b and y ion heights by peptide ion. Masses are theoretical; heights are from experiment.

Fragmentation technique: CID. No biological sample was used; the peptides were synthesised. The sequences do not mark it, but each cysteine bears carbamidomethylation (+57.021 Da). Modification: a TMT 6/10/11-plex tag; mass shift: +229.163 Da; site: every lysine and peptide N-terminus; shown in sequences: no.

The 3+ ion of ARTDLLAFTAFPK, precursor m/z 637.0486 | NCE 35
• m/z: 229.158; abundance: 2; label: b2++
• m/z: 237.168; abundance: 5; label: y2++
• m/z: 301.207; abundance: 2; label: b1+
• m/z: 310.702; abundance: 4; label: y3++
• m/z: 337.195; abundance: 13; label: b4++
• m/z: 376.276; abundance: 13; label: y1+
• m/z: 393.737; abundance: 64; label: b5++
• m/z: 450.279; abundance: 5; label: b6++
• m/z: 457.308; abundance: 2; label: b2+
• m/z: 470.279; abundance: 1; label: y6++
• m/z: 473.328; abundance: 100; label: y2+
• m/z: 485.798; abundance: 21; label: b7++
• m/z: 505.797; abundance: 94; label: y7++
• m/z: 558.356; abundance: 3; label: b3+
• m/z: 559.332; abundance: 17; label: b8++
• m/z: 562.339; abundance: 2; label: y8++
• m/z: 609.856; abundance: 43; label: b9++
• m/z: 618.881; abundance: 28; label: y9++
• m/z: 620.397; abundance: 37; label: y3+
• m/z: 645.374; abundance: 50; label: b10++
• m/z: 673.383; abundance: 3; label: b4+
• m/z: 691.434; abundance: 16; label: y4+
• m/z: 718.909; abundance: 98; label: b11++
• m/z: 726.919; abundance: 1; label: y11++
• m/z: 792.482; abundance: 9; label: y5+
• m/z: 804.969; abundance: 2; label: y12++
• m/z: 899.551; abundance: 3; label: b6+
• m/z: 939.550; abundance: 3; label: y6+
• m/z: 970.588; abundance: 5; label: b7+
• m/z: 1010.587; abundance: 1; label: y7+
• m/z: 1117.657; abundance: 4; label: b8+
• m/z: 1218.704; abundance: 2; label: b9+
• m/z: 1236.755; abundance: 2; label: y9+
• m/z: 1289.741; abundance: 2; label: b10+
• m/z: 1436.810; abundance: 1; label: b11+

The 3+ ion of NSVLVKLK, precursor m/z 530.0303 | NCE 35
• m/z: 188.642; abundance: 5; label: y1++
• m/z: 245.184; abundance: 1; label: y2++
• m/z: 344.213; abundance: 34; label: b1+
• m/z: 376.276; abundance: 97; label: y1+
• m/z: 423.812; abundance: 56; label: y3++
• m/z: 431.245; abundance: 61; label: b2+
• m/z: 473.347; abundance: 76; label: y4++
• m/z: 489.360; abundance: 68; label: y2+
• m/z: 529.889; abundance: 1; label: y5++
• m/z: 550.366; abundance: 100; label: b6++
• m/z: 579.423; abundance: 61; label: y6++
• m/z: 606.908; abundance: 69; label: b7++
• m/z: 622.939; abundance: 76; label: y7++
• m/z: 643.398; abundance: 48; label: b4+
• m/z: 742.466; abundance: 37; label: b5+
• m/z: 846.618; abundance: 22; label: y3+
• m/z: 945.686; abundance: 15; label: y4+
• m/z: 1058.770; abundance: 11; label: y5+
• m/z: 1099.724; abundance: 1; label: b6+
• m/z: 1244.871; abundance: 1; label: y7+

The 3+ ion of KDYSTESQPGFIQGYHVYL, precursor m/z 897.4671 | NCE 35
• m/z: 351.731; abundance: 23; label: b2++
• m/z: 433.263; abundance: 3; label: b3++
• m/z: 527.303; abundance: 6; label: b5++
• m/z: 531.293; abundance: 6; label: y4+
• m/z: 587.428; abundance: 3; label: b1+
• m/z: 591.824; abundance: 32; label: b6++
• m/z: 635.340; abundance: 23; label: b7++
• m/z: 647.335; abundance: 16; label: y11++
• m/z: 699.369; abundance: 100; label: b8++
• m/z: 702.455; abundance: 10; label: b2+
• m/z: 711.364; abundance: 3; label: y12++
• m/z: 747.896; abundance: 13; label: b9++
• m/z: 751.377; abundance: 23; label: y6+
• m/z: 776.406; abundance: 19; label: b10++
• m/z: 849.941; abundance: 32; label: b11++
• m/z: 865.518; abundance: 16; label: b3+
• m/z: 869.925; abundance: 3; label: y15++
• m/z: 879.436; abundance: 6; label: y7+
• m/z: 906.483; abundance: 39; label: b12++
• m/z: 970.512; abundance: 26; label: b13++
• m/z: 992.520; abundance: 10; label: y8+
• m/z: 999.023; abundance: 19; label: b14++
• m/z: 1080.554; abundance: 94; label: b15++
• m/z: 1149.084; abundance: 10; label: b16++
• m/z: 1182.641; abundance: 6; label: b6+
• m/z: 1196.610; abundance: 3; label: y10+
• m/z: 1198.618; abundance: 3; label: b17++
• m/z: 1269.673; abundance: 6; label: b7+
• m/z: 1293.663; abundance: 42; label: y11+
• m/z: 1397.731; abundance: 23; label: b8+

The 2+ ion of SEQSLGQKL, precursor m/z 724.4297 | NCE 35
• m/z: 317.202; abundance: 10; label: b1+
• m/z: 446.245; abundance: 35; label: b2+
• m/z: 489.360; abundance: 25; label: y2+
• m/z: 574.303; abundance: 28; label: b3+
• m/z: 617.418; abundance: 10; label: y3+
• m/z: 658.882; abundance: 100; label: b8++
• m/z: 661.335; abundance: 31; label: b4+
• m/z: 674.440; abundance: 61; label: y4+
• m/z: 774.419; abundance: 31; label: b5+
• m/z: 787.524; abundance: 26; label: y5+
• m/z: 831.441; abundance: 14; label: b6+
• m/z: 874.556; abundance: 41; label: y6+
• m/z: 959.500; abundance: 28; label: b7+
• m/z: 1002.615; abundance: 35; label: y7+
• m/z: 1131.657; abundance: 16; label: y8+